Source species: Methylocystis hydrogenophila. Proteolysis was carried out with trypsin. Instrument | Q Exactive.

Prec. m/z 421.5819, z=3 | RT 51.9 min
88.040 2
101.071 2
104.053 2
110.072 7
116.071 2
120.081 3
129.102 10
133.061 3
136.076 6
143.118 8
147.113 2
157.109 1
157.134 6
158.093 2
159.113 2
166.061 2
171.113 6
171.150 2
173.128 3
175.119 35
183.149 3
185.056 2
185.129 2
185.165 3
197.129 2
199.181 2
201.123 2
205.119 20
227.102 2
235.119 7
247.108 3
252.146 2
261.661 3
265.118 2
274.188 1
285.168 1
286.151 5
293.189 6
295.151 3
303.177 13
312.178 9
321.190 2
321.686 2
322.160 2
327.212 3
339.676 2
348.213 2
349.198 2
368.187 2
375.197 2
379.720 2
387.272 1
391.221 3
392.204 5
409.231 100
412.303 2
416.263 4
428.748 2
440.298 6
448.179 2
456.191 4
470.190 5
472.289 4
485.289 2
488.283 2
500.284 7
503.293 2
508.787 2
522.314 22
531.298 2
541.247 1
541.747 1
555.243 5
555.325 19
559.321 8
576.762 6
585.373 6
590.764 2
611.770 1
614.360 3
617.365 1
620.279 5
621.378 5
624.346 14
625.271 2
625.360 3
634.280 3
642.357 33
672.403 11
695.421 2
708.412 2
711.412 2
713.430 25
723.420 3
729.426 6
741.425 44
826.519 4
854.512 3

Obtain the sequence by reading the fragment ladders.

With a charge of 3+, the precursor at m/z 421.5819 amounts to 1261.724 Da as a neutral molecule.

y series | from C-terminus | start H2O + H+ (19.018):
y1 175.119: +156.101 = R
y2 312.178: +137.059 = H
y3 409.231: +97.053 = P
y4 522.314: +113.083 = L/I
y5 621.378: +99.064 = V
y6 708.412: +87.034 = S
What is left from the last y ion to MH+: 554.32 = unidentified residues

b series (read from the N-terminus; start 1.007, a proton):
b(n) 327.212: +326.205 = unidentified residues
b(n) 440.298: +113.086 = L/I
b(n) 555.325: +115.027 = D
b(n) 642.357: +87.032 = S
b(n) 741.425: +99.068 = V
b(n) 854.512: +113.087 = L/I
From: last b ion; to: whole peptide (MH+ - H2O); difference: 390.21 = unidentified residues

Putting the steps together: [326.205 Da]LDSVLPHR. This is not a full sequence. L is written for L/I.

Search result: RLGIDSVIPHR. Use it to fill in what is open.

326.205 = RLG (calculated 326.207)
Its calculated mass is 1261.726 Da, and the precursor gives 1261.724.

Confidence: firm
Peak annotations: 88.040 (Imm-D); 110.072 (Imm-H); 157.109 (y1-H2O); 158.093 (y1-NH3); 175.119 (y1); 205.119 (y3^2); 235.119 (int(PH)); 261.661 (y4^2); 295.151 (y2-NH3); 312.178 (y2); 321.686 (b6^2); 327.212 (b3); 391.221 (y3-H2O); 392.204 (y3-NH3); 409.231 (y3); 412.303 (a4); 440.298 (b4); 522.314 (y4); 555.325 (b5); 614.360 (a6); 621.378 (y5); 624.346 (b6-H2O); 642.357 (b6); 708.412 (y6); 713.430 (a7); 723.420 (b7-H2O); 741.425 (b7); 826.519 (a8); 854.512 (b8)
Looks chimeric with: IGLAIAER/2 at m/z 421.76, with 171.113 (b2); 375.197 (y3); 488.283 (y4); 559.321 (y5); 672.403 (y6); 729.426 (y7)